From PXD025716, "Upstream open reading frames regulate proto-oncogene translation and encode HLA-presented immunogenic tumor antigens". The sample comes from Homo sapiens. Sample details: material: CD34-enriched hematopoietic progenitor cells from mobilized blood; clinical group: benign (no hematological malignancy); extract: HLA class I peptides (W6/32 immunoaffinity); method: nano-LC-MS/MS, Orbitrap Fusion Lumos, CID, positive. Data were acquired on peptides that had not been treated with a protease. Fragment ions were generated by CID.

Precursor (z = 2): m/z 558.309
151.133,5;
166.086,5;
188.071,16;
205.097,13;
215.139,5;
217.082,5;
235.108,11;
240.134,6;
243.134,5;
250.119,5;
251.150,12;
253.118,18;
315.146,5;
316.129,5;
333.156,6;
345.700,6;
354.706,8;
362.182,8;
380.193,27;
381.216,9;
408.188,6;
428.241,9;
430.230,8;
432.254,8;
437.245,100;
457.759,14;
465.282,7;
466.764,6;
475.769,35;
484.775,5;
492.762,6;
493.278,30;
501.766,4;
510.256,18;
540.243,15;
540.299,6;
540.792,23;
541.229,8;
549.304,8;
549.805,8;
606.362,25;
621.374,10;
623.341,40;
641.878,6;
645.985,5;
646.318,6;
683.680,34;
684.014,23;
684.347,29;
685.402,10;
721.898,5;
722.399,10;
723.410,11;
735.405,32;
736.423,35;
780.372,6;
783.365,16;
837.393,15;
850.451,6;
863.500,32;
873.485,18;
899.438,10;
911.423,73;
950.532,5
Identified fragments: 166.086: y1 | 215.139: a2 | 235.108: y2-18 | 243.134: b2 | 251.150: internal IH | 253.118: y2 | 362.182: b3-18 | 380.193: b3 | 381.216: y3 | 428.241: y7-18^2+ | 432.254: b7^2+ | 437.245: y7^2+ | 465.282: a4 | 466.764: b8-18^2+ | 475.769: b8^2+ | 493.278: b4 | 549.304: prec-18^2+ | 549.805: prec-18^2+ isotope | 623.341: y5 | 735.405: b6 | 736.423: y6 | 863.500: b7 | 873.485: y7 | 950.532: b8
Rank 1: EIHLEIKSF
How sure: likely, 70%
Could also be: none of these - long shot, 30%
Neutral mass: 1114.603 Da
Likely co-fragmented peptide: SEAGSHTLQW [z=2] - 205.097: y1 | 217.082: b2 | 333.156: y2 | 684.347: y5 | 783.365: b8 | 899.438: y8 | 911.423: b9